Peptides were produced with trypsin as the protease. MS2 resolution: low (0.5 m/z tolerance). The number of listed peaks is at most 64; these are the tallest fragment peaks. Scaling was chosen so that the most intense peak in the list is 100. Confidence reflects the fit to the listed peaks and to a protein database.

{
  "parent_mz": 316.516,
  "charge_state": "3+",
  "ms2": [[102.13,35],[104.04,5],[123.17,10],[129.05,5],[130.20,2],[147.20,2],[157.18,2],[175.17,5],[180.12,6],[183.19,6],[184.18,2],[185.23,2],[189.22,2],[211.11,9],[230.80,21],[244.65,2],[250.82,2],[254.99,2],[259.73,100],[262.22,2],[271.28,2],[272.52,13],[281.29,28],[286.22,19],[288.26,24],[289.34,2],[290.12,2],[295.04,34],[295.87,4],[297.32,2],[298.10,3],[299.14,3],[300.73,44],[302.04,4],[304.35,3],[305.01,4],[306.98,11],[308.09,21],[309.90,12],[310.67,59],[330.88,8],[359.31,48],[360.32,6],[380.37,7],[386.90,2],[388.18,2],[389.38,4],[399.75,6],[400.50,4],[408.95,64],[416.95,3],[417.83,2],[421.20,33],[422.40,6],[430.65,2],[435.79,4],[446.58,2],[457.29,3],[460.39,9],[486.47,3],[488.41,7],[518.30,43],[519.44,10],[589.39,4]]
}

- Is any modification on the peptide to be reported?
  Negative.

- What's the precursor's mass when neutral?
  First m/z − 1.00728, then × 3: 946.526 Da.

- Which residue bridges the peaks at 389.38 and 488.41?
  Observed difference: 99.03. Matching residue: valine (V). Residue mass: 99.07.

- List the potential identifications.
    MKEVTALR | 0.99

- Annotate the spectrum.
  175.17 is y1; 230.80 is y4++; 286.22 is b5-H2O++; 288.26 is y2; 295.04 is b5++; 310.67 is prec-H2O+++; 359.31 is y3; 360.32 is y3 M+1; 389.38 is b3; 408.95 is y7++; 460.39 is y4; 488.41 is b4; 589.39 is b5

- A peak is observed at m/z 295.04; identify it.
  The annotation at m/z 295.04 is b5++, which stands for the first 5 residues (MKEVT), charge 2+.

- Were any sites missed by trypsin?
  Missed after K2; count 1.

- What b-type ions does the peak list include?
  b3, b4 and b5.

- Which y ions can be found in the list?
  y1, y2, y3, y4 and y7.